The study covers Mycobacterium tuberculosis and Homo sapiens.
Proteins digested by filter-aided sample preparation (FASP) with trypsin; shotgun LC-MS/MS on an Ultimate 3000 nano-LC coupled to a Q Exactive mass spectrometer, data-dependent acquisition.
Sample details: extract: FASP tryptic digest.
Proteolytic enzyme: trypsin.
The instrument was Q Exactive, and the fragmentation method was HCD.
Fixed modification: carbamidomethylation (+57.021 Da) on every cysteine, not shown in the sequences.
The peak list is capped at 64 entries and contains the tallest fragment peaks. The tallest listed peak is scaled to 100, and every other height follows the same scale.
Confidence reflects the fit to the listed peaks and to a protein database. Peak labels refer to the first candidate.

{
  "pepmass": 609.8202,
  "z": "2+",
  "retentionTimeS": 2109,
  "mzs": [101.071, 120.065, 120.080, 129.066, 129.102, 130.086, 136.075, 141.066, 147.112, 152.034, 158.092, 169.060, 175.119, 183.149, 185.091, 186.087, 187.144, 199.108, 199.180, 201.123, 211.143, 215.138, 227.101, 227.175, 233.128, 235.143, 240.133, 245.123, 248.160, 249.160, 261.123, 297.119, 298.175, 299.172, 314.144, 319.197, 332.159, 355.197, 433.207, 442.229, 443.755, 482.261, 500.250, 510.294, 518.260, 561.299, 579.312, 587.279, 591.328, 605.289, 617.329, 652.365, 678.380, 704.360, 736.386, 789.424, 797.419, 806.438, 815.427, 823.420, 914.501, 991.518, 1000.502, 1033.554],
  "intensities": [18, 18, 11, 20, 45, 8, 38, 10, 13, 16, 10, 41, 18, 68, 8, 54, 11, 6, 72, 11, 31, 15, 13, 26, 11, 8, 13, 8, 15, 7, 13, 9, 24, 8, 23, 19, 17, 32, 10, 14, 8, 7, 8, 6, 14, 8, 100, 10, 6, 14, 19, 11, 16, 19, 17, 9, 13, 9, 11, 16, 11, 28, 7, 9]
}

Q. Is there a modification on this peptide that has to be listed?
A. No modification to report.

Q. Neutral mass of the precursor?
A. Evaluating 2 × (m/z − 1.00728) gives 1217.626 Da.

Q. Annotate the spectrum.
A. immonium Q = 101.07, y1 = 120.07, immonium Y = 136.08, a2 = 158.09, b2-NH3 = 169.06, b2 = 186.09, y2-H2O = 201.12, y4 = 510.29, y6 = 736.39, y7 = 823.42, b9 = 1000.50, y9 = 1033.55

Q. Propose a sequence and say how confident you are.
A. GQPLSPEKYVT
Probability correct: 99%
Other contenders: n/a

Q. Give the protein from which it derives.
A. Immunoglobulin heavy constant mu (IGHM, P01871, Homo sapiens), residues 369 to 379.

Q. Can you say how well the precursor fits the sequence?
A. The error is -2.8 ppm, given a calculated m/z of 609.8219.

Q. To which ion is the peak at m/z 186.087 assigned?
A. Ion: b2. m/z: 186.087. Corresponds to the first 2 residues (GQ), charge 1+.